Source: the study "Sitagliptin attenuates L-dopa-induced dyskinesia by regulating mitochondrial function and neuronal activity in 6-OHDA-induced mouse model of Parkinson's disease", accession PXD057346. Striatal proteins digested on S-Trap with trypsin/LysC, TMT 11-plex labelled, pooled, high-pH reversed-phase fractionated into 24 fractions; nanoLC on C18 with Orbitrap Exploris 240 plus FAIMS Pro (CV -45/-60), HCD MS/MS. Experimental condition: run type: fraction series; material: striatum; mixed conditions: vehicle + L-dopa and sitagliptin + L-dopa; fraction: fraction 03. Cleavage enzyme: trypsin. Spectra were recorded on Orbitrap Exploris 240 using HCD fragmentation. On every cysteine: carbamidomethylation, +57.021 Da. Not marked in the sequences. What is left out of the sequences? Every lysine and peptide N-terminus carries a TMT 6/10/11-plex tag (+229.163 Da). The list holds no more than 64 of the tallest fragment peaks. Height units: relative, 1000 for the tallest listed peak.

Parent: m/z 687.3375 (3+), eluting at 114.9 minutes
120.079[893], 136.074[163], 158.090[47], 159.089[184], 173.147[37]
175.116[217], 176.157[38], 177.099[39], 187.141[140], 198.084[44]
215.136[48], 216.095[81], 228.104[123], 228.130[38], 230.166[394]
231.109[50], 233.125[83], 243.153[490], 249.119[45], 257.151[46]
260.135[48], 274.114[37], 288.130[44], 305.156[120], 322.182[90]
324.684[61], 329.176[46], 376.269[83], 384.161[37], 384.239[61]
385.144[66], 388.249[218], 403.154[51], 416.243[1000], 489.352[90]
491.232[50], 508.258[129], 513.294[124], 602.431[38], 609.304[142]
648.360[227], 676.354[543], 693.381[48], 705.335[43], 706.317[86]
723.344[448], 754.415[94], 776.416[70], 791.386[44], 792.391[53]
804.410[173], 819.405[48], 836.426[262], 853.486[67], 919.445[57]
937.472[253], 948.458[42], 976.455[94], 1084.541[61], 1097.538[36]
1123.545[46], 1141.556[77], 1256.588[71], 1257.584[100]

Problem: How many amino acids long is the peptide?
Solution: Length: 14 residues.

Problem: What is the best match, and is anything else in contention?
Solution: WPYQN(+0.98)GFTLNTWFR (99%)

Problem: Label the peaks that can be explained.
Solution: 120.079 imm(F); 136.074 imm(Y); 158.090 y1-NH3; 159.089 imm(W); 175.116 y1; 187.141 int. TL-CO; 198.084 int. NT-H2O; 215.136 int. TL; 216.095 int. NT; 228.130 int. LN; 230.166 tag ion; 231.109 int. FT-H2O; 249.119 int. FT; 260.135 int. TW-CO; 288.130 int. TW; 305.156 y4++; 322.182 y2; 329.176 int. TLN; 388.249 a1; 416.243 b1; 491.232 y3-NH3; 508.258 y3; 513.294 b2; 609.304 y4; 648.360 a3; 676.354 b3; 705.335 y5-H2O; 706.317 y5-NH3; 723.344 y5; 776.416 a4; 804.410 b4; 819.405 y6-NH3; 836.426 y6; 937.472 y7; 948.458 a6; 976.455 b6; 1084.541 y8; 1141.556 y9; 1256.588 y10; 1257.584 y10 isotope

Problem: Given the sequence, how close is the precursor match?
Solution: A theoretical m/z of 687.3458 puts the error at -12.0 ppm.

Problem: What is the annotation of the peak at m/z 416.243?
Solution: The peak at m/z 416.243 belongs to b1, i.e. the first residue (W), charge 1+.

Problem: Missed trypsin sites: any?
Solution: No missed sites.